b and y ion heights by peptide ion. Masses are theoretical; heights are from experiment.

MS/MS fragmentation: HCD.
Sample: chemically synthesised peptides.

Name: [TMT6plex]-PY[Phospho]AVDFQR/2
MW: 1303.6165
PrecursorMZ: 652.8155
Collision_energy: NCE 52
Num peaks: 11
175.119 100 y1
303.178 13 y2
327.223 4 b1
450.246 51 y3
565.273 4 y4
570.253 29 b2
641.290 24 b3
664.341 2 y5
735.378 2 y6
740.358 5 b4
855.385 10 b5

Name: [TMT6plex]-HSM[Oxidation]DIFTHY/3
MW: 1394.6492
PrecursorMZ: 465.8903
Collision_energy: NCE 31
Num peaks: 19
182.081 15 y1
184.118 18 b1++
227.634 23 b2++
319.140 69 y2
358.665 100 b4++
367.229 64 b1
415.207 34 b5++
420.188 25 y3
454.261 31 b2
488.742 7 b6++
539.265 3 b7++
567.256 45 y4
601.297 4 b3
680.340 15 y5
716.323 44 b4
795.367 23 y6
829.408 24 b5
976.476 8 b6
1077.524 3 b7

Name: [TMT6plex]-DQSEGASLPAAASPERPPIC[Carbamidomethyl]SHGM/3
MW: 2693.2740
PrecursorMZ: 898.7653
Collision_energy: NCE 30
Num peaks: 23
344.139 4 y3
345.197 8 b1
431.171 2 y4
560.288 2 b3
591.201 2 y5
640.797 2 y11++
684.313 2 y12++
689.330 4 b4
746.352 4 b5
817.389 7 b6
839.395 9 y16++
898.952 100 b16++
904.421 17 b7
1017.505 17 b8
1052.547 3 b19++
1132.563 4 b20++
1176.079 5 b21++
1280.587 7 y11
1367.620 5 y12
1438.657 3 y13
1509.694 2 y14
1580.731 2 y15
1677.784 4 y16

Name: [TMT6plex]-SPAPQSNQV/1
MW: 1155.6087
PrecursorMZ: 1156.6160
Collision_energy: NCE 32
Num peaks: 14
246.145 3 y2
317.202 48 b1
414.255 3 b2
447.220 5 y4
485.292 100 b3
575.278 2 y5
582.345 3 b4
672.331 96 y6
710.403 36 b5
743.368 7 y7
797.435 20 b6
840.421 52 y8
911.478 25 b7
1039.537 21 b8

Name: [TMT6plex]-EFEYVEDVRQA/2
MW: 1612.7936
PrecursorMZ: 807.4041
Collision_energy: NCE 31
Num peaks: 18
218.114 3 y2
359.213 13 b1
374.215 3 y3
473.283 100 y4
506.281 6 b2
588.310 5 y5
635.324 14 b3
698.851 15 b9++
717.353 2 y6
798.387 18 b4
816.421 3 y7
897.456 10 b5
979.484 5 y8
1026.498 6 b6
1108.527 3 y9
1141.525 50 b7
1240.594 2 b8
1255.595 7 y10